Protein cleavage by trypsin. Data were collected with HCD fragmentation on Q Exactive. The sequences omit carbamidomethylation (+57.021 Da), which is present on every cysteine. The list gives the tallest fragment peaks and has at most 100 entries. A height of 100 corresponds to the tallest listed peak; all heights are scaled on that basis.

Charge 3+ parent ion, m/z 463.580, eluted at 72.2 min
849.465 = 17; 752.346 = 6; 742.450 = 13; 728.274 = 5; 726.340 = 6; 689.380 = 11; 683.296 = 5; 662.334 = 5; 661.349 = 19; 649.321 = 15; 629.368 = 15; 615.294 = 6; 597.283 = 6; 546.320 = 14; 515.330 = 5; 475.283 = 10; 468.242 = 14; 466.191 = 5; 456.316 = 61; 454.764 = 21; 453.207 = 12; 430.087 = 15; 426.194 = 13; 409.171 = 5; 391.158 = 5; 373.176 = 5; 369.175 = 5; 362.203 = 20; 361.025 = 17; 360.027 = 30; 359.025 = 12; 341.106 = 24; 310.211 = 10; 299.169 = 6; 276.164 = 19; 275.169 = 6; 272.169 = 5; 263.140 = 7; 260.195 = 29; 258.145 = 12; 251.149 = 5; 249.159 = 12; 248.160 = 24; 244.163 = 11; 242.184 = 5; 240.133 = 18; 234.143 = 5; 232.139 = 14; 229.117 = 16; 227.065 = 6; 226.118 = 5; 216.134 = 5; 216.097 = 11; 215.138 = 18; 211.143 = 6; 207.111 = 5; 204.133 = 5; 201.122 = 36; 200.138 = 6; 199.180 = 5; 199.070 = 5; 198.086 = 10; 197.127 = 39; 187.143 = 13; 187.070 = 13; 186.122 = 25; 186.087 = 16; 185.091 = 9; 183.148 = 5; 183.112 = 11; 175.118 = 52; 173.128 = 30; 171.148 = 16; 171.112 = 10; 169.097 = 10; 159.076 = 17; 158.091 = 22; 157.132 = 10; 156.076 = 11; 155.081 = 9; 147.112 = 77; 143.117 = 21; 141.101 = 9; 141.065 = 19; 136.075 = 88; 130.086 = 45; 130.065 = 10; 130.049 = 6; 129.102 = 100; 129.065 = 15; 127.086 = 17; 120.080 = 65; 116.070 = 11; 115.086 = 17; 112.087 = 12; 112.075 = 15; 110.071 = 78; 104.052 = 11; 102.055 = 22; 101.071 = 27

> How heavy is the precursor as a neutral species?
With 1.00728 as the proton mass, (m/z − 1.00728) × 3 = 1387.718 Da.

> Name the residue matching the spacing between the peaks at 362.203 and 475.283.
Spacing 113.080 -> leucine or isoleucine (L/I), residue mass 113.084.

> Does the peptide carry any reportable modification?
None.

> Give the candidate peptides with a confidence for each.
EKDIEIDALSQK - 99%

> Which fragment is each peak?
129.10 -> y1-H2O, 147.11 -> y1, 130.09 -> y1-NH3, 101.07 -> immonium Q, 102.06 -> a1, 362.20 -> y3, 661.35 -> y6, 240.13 -> b2-H2O, 468.24 -> b4-H2O, 546.32 -> y5, 258.15 -> b2, 475.28 -> y4, 275.17 -> y2, 615.29 -> b5, 597.28 -> b5-H2O, 373.18 -> b3

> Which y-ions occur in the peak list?
y1, y2, y3, y4, y5 and y6.

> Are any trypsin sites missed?
The peptide has 1, after K2.